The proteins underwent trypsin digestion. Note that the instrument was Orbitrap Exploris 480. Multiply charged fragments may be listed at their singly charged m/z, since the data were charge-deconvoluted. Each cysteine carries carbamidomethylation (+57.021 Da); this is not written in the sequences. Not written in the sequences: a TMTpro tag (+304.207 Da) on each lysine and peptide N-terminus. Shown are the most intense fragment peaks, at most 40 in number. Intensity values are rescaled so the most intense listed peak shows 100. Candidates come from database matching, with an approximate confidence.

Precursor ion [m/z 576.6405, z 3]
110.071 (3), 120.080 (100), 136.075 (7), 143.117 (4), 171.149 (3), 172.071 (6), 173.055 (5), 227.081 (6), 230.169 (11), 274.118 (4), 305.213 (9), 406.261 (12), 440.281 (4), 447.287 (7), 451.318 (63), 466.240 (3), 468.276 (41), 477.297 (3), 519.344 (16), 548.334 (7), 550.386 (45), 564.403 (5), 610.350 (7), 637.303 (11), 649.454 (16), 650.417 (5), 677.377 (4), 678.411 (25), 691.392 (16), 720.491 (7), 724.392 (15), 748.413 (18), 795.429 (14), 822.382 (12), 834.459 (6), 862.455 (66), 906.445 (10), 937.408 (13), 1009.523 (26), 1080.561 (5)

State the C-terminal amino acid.
R, arginine.

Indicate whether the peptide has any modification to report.
No.

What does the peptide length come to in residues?
Number of residues: 13.

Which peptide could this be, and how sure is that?
YPLIDGQGNFGSR - 99%

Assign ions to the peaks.
120.080 F immonium | 136.075 Y immonium | 305.213 intact tag | 440.281 a1 | 466.240 y4 | 468.276 b1 | 637.303 y6 | 650.417 a3 | 678.411 b3 | 822.382 y8 | 937.408 y9

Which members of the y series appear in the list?
y4, y6, y8 and y9.

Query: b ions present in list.
b1 and b3.

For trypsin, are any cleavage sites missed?
The peptide contains none.

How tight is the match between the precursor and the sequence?
That is an error of +1.9 ppm, since the calculated m/z is 576.6394.